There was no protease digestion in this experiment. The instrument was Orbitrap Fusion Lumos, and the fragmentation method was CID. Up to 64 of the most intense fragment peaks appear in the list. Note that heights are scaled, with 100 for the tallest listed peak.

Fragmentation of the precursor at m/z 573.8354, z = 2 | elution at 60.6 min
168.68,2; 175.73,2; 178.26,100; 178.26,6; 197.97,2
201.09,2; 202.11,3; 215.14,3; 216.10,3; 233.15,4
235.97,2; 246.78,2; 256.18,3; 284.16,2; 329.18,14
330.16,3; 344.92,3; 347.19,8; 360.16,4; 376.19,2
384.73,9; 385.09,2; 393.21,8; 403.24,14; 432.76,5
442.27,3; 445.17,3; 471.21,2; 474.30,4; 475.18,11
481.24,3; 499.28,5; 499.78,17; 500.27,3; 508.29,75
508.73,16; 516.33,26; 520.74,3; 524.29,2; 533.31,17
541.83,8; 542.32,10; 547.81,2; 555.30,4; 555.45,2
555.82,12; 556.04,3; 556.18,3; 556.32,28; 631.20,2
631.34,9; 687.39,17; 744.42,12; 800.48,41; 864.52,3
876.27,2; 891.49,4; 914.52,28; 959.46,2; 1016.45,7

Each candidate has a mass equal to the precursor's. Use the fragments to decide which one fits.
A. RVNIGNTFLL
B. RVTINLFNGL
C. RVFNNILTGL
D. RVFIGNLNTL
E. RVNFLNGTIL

Final answer: D, RVFIGNLNTL. How many b and y ions does each candidate match? 3 for A, 3 for B, 6 for C, 12 for D and 4 for E.

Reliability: 99%
Fragment annotation: 215.14 y2-H2O, 216.10 internal NT, 233.15 y2, 256.18 b2, 329.18 y3-H2O, 330.16 y3-NH3, 347.19 y3, 403.24 b3, 442.27 y4-H2O, 499.28 b9-H2O^2+, 499.78 b9-NH3^2+, 508.29 b9^2+, 516.33 b4, 556.32 b5-NH3, 631.34 y6, 687.39 b6, 744.42 y7, 800.48 b7, 891.49 y8, 914.52 b8